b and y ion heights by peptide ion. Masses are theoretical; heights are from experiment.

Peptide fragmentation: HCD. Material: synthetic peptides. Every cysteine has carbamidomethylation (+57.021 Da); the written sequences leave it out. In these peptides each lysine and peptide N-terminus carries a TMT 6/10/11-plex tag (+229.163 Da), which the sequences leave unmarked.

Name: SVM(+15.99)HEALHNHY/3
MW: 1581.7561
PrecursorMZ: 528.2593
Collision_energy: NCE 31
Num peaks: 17
182.08 28 y1
319.14 42 y2
350.69 98 b4^2+
415.21 70 b5^2+
416.27 53 b2
433.18 29 y3
450.73 57 b6^2+
507.27 100 b7^2+
563.31 86 b3
570.24 33 y4
575.80 38 b8^2+
632.82 39 b9^2+
683.33 25 y5
754.36 73 y6
883.41 39 y7
900.44 25 b6
1013.53 29 b7

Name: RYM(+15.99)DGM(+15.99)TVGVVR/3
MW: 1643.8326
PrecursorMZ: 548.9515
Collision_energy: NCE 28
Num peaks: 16
175.12 67 y1
193.64 3 b1^2+
274.19 4 y2
348.69 5 b3^2+
406.20 100 b4^2+
430.28 33 y4
434.71 7 b5^2+
508.23 9 b6^2+
529.35 35 y5
558.75 8 b7^2+
608.29 10 b8^2+
630.39 22 y6
636.80 18 b9^2+
686.33 34 b10^2+
735.87 20 b11^2+
834.45 24 y8

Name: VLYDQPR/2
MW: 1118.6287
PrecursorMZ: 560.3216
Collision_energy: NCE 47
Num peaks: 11
175.12 72 y1
272.17 51 y2
329.24 100 b1
400.23 88 y3
442.32 87 b2
515.26 7 y4
605.39 23 b3
678.32 7 y5
720.41 63 b4
791.40 11 y6
848.47 4 b5

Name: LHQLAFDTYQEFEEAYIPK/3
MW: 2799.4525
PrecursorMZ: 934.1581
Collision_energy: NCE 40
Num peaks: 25
237.17 1 y2^2+
304.69 20 b3^2+
343.25 12 b1
361.23 15 b4^2+
376.28 32 y1
396.75 23 b5^2+
470.28 3 b6^2+
473.33 100 y2
480.31 15 b2
527.80 13 b7^2+
578.32 8 b8^2+
586.41 9 y3
608.37 24 b3
659.85 2 b9^2+
721.46 18 b4
723.88 2 b10^2+
749.48 4 y4
788.40 5 b11^2+
792.49 19 b5
820.51 3 y5
939.56 8 b6
1054.59 14 b7
1155.64 4 b8
1318.70 4 b9
1446.76 2 b10

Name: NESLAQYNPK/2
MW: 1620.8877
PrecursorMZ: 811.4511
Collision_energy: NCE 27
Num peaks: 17
344.21 12 b1
376.28 9 y1
473.26 25 b2
473.33 100 y2
560.29 19 b3
587.37 28 y3
673.37 27 b4
744.41 29 b5
750.43 26 y4
872.47 34 b6
878.49 18 y5
949.53 24 y6
1035.53 27 b7
1062.61 8 y7
1149.57 64 b8
1246.63 1 b9
1278.69 8 y9